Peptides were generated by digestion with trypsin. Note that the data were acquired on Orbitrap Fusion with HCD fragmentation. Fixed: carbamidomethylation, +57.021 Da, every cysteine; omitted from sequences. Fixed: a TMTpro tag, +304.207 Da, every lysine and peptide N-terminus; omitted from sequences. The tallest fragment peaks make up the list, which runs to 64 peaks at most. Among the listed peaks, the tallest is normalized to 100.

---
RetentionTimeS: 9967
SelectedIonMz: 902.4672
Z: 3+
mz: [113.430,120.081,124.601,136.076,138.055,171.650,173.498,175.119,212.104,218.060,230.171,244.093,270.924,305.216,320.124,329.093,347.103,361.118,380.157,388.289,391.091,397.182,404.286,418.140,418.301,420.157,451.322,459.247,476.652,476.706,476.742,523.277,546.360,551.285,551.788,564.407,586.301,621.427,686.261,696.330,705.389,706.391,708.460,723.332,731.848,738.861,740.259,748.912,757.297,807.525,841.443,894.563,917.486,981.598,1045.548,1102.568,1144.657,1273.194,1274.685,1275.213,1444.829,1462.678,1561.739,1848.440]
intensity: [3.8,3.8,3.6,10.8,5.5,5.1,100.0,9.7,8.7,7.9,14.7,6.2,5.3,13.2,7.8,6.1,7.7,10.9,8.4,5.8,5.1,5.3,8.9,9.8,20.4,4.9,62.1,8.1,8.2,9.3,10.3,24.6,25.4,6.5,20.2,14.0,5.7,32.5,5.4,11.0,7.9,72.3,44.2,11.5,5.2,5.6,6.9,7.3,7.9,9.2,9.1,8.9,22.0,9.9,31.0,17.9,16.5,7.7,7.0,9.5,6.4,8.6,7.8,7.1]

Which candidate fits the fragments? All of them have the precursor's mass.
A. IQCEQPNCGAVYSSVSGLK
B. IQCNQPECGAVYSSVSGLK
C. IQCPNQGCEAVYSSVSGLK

C, IQCPNQGCEAVYSSVSGLK. Series b and y, matched ions: 13 for A, 14 for B and 16 for C.

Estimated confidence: almost certain, 99%
Assignments: 451.322 = y1; 564.407 = y2; 621.427 = y3; 708.460 = y4; 807.525 = y5; 894.563 = y6; 981.598 = y7; 1144.657 = y8; 418.301 = b1; 546.360 = b2; 706.391 = b3; 917.486 = b5; 1045.548 = b6; 1102.568 = b7; 1462.678 = b10; 1561.739 = b11; 212.104 = internal PN; 218.060 = internal GC; 329.093 = internal GCE-H2O; 347.103 = internal GCE; 361.118 = internal CEA; 397.182 = internal PNQG; 418.140 = internal GCEA; 686.261 = internal PNQGCE; 136.076 = Imm-Y; 305.216 = cleaved tag